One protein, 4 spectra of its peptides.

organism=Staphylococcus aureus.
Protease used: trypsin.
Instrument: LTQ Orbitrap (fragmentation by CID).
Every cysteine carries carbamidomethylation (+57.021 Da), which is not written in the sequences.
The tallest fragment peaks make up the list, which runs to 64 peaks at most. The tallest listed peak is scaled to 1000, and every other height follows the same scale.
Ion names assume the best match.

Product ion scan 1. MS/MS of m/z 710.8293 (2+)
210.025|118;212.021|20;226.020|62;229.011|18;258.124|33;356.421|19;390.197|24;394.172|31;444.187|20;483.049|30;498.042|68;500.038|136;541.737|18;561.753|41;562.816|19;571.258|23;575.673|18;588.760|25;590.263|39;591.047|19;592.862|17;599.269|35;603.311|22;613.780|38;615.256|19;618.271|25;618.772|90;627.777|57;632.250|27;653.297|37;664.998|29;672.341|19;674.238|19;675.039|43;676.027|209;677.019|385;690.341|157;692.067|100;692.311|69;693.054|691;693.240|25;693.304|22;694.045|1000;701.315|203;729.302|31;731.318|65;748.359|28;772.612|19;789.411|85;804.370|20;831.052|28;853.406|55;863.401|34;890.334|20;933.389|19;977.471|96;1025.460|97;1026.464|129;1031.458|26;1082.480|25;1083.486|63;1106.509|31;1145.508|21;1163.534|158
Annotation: 390.197 [y3 +NEK], 603.311 [y5 +NV], 690.341 [y6 +S], 789.411 [y7 +V], 977.471 [y9 +GM], 1106.509 [y10 +E], 1163.534 [y11 +G], 258.124 [b2 +AW], 444.187 [b4 +GE], 632.250 [b6 +GM], 731.318 [b7 +V], 1031.458 [b10 +SNV], 1145.508 [b11 +N]
Interpretation: AWGEGMVSNVNEK 99%

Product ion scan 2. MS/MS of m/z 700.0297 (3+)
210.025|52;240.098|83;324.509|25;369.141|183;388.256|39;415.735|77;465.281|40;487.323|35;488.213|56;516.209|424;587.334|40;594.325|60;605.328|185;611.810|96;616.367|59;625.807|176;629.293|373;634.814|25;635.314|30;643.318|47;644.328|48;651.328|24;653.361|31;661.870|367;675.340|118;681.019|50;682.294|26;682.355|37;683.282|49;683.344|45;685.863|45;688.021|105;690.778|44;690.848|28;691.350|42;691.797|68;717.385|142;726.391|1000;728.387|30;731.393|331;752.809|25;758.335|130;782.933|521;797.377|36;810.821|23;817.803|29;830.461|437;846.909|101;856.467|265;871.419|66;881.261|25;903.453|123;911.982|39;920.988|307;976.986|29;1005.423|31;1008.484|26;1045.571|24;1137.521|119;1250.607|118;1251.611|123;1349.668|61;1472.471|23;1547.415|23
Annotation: 388.256 [y3 +LQK], 487.323 [y4 +V], 616.367 [y5 +E], 731.393 [y6 +D], 830.461 [y7 +V], 415.735 [y7^2], 605.328 [y10^2 +HEI], 661.870 [y11^2 +I], 726.391 [y12^2 +E], 782.933 [y13^2 +L], 856.467 [y14^2 +F], 920.988 [y15^2 +E], 634.814 [b10^2], 653.361 [y11-NH3^2], 717.385 [y12-H2O^2], 911.982 [y15-H2O^2], 240.098 [b2-H2O], 369.141 [b3-H2O], 516.209 [b4-H2O], 629.293 [b5-H2O], 758.335 [b6-H2O], 871.419 [b7-H2O], 1008.484 [b8-H2O], 1137.521 [b9-H2O], 1250.607 [b10-H2O], 625.807 [b10-H2O^2], 1349.668 [b11-H2O], 675.340 [b11-H2O^2], 797.377 [b13-H2O^2], 846.909 [b14-H2O^2], 903.453 [b15-H2O^2], 635.314 [b10^2+i], 1251.611 [b10-H2O+i]
Interpretation: EQEFLEIHEIVDEVLQK 99%

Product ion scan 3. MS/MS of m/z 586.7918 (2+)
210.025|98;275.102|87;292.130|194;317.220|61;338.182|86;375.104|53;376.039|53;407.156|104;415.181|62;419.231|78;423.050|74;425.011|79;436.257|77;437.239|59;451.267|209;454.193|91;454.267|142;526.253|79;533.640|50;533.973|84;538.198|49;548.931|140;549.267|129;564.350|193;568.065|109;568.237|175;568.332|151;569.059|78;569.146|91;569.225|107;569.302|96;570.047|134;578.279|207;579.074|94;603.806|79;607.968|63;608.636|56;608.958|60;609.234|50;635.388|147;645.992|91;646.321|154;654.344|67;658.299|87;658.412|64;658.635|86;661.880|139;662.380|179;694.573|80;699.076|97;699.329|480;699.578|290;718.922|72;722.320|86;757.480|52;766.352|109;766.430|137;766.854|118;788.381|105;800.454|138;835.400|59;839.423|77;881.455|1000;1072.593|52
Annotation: 338.182 [y2 +YR], 451.267 [y3 +L], 564.350 [y4 +I], 635.388 [y5 +A], 766.430 [y6 +M], 881.455 [y7 +D], 292.130 [b2 +YQ], 407.156 [b3 +D], 538.198 [b4 +M], 609.234 [b5 +A], 722.320 [b6 +I], 835.400 [b7 +L], 275.102 [b2-NH3], 578.279 [p-NH3^2]
Interpretation: YQDMAILYR 99%

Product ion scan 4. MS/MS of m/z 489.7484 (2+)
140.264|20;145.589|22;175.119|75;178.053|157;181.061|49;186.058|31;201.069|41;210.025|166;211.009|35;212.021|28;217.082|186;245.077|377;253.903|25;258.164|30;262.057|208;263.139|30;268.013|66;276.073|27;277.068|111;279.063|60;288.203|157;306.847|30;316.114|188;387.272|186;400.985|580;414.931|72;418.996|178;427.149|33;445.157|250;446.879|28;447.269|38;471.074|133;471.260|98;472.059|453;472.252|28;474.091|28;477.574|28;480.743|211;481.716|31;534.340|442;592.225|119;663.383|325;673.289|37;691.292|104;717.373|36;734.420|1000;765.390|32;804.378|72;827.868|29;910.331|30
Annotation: 175.119 [y1 +R], 288.203 [y2 +I], 387.272 [y3 +V], 534.340 [y4 +F], 663.383 [y5 +E], 734.420 [y6 +A], 245.077 [b2 +DE], 316.114 [b3 +A], 445.157 [b4 +E], 592.225 [b5 +F], 691.292 [b6 +V], 804.378 [b7 +I], 427.149 [b4-H2O], 673.289 [b6-H2O], 217.082 [a2], 480.743 [p-H2O^2]
Interpretation: DEAEFVIR 99%

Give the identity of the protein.
ATP-dependent DNA helicase PcrA (pcrA, P64318).

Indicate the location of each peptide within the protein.
DEAEFVIR (327-334), YQDMAILYR (346-354), EQEFLEIHEIVDEVLQK (469-485), AWGEGMVSNVNEK (688-700).

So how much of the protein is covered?
Sequence coverage: 47/730 residues, 6%.